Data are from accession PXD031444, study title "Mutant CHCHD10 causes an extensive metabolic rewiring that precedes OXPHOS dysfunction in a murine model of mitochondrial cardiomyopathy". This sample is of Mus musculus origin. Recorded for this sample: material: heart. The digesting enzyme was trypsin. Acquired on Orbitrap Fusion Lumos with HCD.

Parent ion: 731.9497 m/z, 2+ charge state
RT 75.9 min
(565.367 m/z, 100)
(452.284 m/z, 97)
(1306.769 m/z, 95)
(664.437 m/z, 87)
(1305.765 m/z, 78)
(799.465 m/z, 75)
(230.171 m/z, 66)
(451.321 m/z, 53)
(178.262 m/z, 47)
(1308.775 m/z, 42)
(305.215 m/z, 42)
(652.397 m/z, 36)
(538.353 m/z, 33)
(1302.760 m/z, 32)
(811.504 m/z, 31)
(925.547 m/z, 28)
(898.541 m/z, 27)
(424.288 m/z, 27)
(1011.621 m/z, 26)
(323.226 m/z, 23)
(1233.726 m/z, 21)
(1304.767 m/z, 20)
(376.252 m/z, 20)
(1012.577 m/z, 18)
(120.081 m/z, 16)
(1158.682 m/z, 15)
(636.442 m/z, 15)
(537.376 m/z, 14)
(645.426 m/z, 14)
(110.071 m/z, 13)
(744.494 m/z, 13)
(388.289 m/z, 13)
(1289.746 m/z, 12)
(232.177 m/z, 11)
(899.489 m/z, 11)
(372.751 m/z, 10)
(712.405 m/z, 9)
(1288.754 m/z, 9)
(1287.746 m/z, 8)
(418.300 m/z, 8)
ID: [TMTpro]-FLVFNSK[TMTpro], 98%
PTMs: a TMTpro tag on the N-terminus and a TMTpro tag on K7
Calculated monoisotopic mass: 1461.8841 Da
Precursor error: +0.5 ppm
Intensity explained: 55%
Cleavages seen: 6 of 6
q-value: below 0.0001
Stretches of unproven order: none
Labelled peaks:
mz,ion
451.32,y(1)
538.35,y(2)
652.40,y(3)
799.47,y(4)
898.54,y(5)
1011.62,y(6)
452.28,b(1)
565.37,b(2)
664.44,b(3)
811.50,b(4)
925.55,b(5)
1012.58,b(6)
424.29,a(1)
537.38,a(2)
636.44,a(3)
120.08,imm. F
305.22,cleaved tag